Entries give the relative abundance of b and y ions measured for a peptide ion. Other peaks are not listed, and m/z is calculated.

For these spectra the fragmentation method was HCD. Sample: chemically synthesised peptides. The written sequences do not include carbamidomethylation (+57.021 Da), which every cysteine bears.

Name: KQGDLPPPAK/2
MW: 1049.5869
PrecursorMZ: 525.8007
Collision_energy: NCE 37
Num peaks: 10
147.113 100 y1
315.203 26 y3
320.177 17 b6^2
368.703 15 b7^2
412.255 50 y4
509.308 74 y5
542.293 46 b5
639.346 14 b6
794.441 28 y8
922.499 14 y9

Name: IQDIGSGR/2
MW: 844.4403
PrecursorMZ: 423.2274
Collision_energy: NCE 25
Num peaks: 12
175.119 1 y1
232.140 2 y2
242.150 26 b2
245.143 1 y5^2
319.172 2 y3
357.177 15 b3
366.685 8 y7^2
376.194 26 y4
470.261 1 b4
489.278 20 y5
604.305 100 y6
732.363 20 y7

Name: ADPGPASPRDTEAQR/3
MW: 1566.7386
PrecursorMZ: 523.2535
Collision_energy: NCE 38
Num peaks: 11
175.119 14 y1
187.071 8 b2
374.215 7 y3
486.746 7 y8^2
530.263 14 y9^2
565.781 22 y10^2
604.305 6 y5
614.307 52 y11^2
642.818 100 y12^2
691.345 42 y13^2
719.332 2 y6

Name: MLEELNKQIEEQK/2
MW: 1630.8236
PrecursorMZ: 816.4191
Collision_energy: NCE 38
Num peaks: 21
147.113 36 y1
245.132 100 b2
275.171 28 y2
374.174 58 b3
404.214 16 y3
503.217 29 b4
533.257 37 y4
616.301 7 b5
646.341 32 y5
730.344 3 b6
743.366 8 b12^2
750.899 4 y12^2
774.399 18 y6
858.439 3 b7
902.494 20 y7
986.498 16 b8
1016.537 31 y8
1099.582 3 b9
1129.621 18 y9
1258.664 12 y10
1387.706 9 y11

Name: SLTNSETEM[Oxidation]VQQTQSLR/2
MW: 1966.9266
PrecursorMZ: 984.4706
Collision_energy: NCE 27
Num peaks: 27
175.119 27 y1
201.123 19 b2
288.203 14 y2
302.171 10 b3
375.235 44 y3
416.214 7 b4
604.341 58 y5
632.289 8 b6
668.830 2 y11^2
732.400 59 y6
776.867 4 y13^2
833.889 7 y14^2
860.458 100 y7
862.379 6 b8
884.413 16 y15^2
959.527 46 y8
1009.414 9 b9
1106.562 39 y9
1108.483 14 b10
1235.605 34 y10
1336.653 51 y11
1364.600 4 b12
1465.695 20 y12
1552.727 19 y13
1593.706 2 b14
1666.770 5 y14
1767.818 3 y15

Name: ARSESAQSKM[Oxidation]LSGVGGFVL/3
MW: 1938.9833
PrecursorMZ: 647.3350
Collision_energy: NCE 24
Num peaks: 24
132.102 16 y1
228.146 2 b2
231.170 28 y2
301.648 1 b6^2
365.678 2 b7^2
378.239 1 y3
444.220 4 b4
492.282 2 y5
531.252 3 b5
546.759 1 b10^2
602.289 7 b6
603.301 8 b11^2
648.372 1 y7
675.328 8 b13^2
724.862 20 b14^2
730.348 12 b7
735.404 2 y8
753.372 8 b15^2
781.883 77 b16^2
817.380 5 b8
848.488 1 y9
855.417 100 b17^2
904.952 22 b18^2
945.475 1 b9

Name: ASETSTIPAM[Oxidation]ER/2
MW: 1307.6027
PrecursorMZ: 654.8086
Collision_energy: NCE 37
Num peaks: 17
159.076 16 b2
175.119 15 y1
288.119 6 b3
304.162 5 y2
366.689 1 y6^2
389.167 13 b4
451.197 2 y3
476.199 1 b5
522.234 4 y4
577.246 1 b6
619.287 100 y5
619.290 100 y11^2
732.371 12 y6
833.419 12 y7
920.451 12 y8
1021.498 6 y9
1150.541 1 y10

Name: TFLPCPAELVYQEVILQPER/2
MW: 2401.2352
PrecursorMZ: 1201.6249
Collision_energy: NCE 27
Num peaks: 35
175.119 4 y1
249.123 33 b2
304.162 1 y2
362.207 8 b3
401.214 52 y3
459.260 2 b4
529.273 25 y4
619.291 6 b5
642.357 21 y5
716.344 1 b6
755.441 15 y6
787.381 2 b7
854.509 7 y7
892.483 11 y15^2
916.423 4 b8
972.498 3 y16^2
983.552 9 y8
1021.025 100 y17^2
1029.507 5 b9
1077.567 25 y18^2
1111.611 11 y9
1128.576 5 b10
1274.674 26 y10
1291.639 2 b11
1373.742 14 y11
1419.698 1 b12
1486.826 10 y12
1548.740 1 b13
1615.869 5 y13
1647.809 2 b14
1686.906 2 y14
1760.893 1 b15
1783.959 22 y15
1873.977 1 b16
1943.990 2 y16

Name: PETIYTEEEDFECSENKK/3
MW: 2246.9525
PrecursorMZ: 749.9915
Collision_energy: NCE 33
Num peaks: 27
147.113 34 y1
227.103 100 b2
275.208 15 y2
328.150 77 b3
383.182 20 y6^2
389.251 23 y3
441.234 31 b4
518.293 11 y4
521.237 15 y8^2
604.298 15 b5
605.325 31 y5
643.272 9 y10^2
705.345 16 b6
765.356 61 y6
822.838 20 y13^2
834.388 10 b7
894.399 40 y7
904.370 32 y14^2
1011.436 20 y16^2
1041.467 25 y8
1075.957 12 y17^2
1156.494 27 y9
1207.500 12 b10
1285.536 22 y10
1414.579 14 y11
1543.622 11 y12
1807.733 7 y14

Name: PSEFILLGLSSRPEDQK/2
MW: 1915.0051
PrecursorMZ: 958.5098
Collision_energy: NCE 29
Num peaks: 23
147.113 7 y1
185.092 3 b2
275.171 24 y2
314.135 12 b3
390.198 10 y3
461.203 36 b4
574.287 36 b5
616.294 12 y5
687.371 38 b6
800.455 12 b7
801.946 6 y14^2
857.477 9 b8
859.427 14 y7
909.983 10 y16^2
946.459 29 y8
1059.543 15 y9
1116.564 100 y10
1229.648 57 y11
1300.726 16 b12
1342.733 53 y12
1455.817 14 y13
1602.885 6 y14
1641.848 35 b15

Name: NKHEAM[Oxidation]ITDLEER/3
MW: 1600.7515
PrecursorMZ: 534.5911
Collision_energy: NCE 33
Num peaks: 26
175.119 14 y1
243.145 5 b2
255.127 1 b4^2
273.648 1 y4^2
290.646 7 b5^2
304.162 32 y2
331.161 1 y5^2
364.163 14 b6^2
380.204 6 b3
381.685 3 y6^2
420.705 9 b7^2
433.204 24 y3
471.229 6 b8^2
509.247 6 b4
511.745 1 y8^2
528.743 10 b9^2
546.288 55 y4
580.284 9 b5
661.315 84 y5
680.314 4 y11^2
727.319 19 b6
744.362 6 y12^2
762.363 100 y6
840.403 4 b7
875.447 27 y7
1022.482 1 y8

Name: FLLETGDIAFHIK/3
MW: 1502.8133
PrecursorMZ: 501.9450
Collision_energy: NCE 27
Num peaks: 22
147.113 16 y1
260.197 9 y2
261.160 56 b2
308.184 4 y5^2
364.726 10 y6^2
374.244 13 b3
397.256 6 y3
450.751 7 y8^2
501.274 94 y9^2
544.324 17 y4
565.796 20 y10^2
604.334 10 b5
615.361 39 y5
622.338 100 y11^2
678.880 14 y12^2
728.445 11 y6
776.383 12 b7
843.472 6 y7
889.467 7 b8
900.494 16 y8
1001.541 25 y9
1130.584 5 y10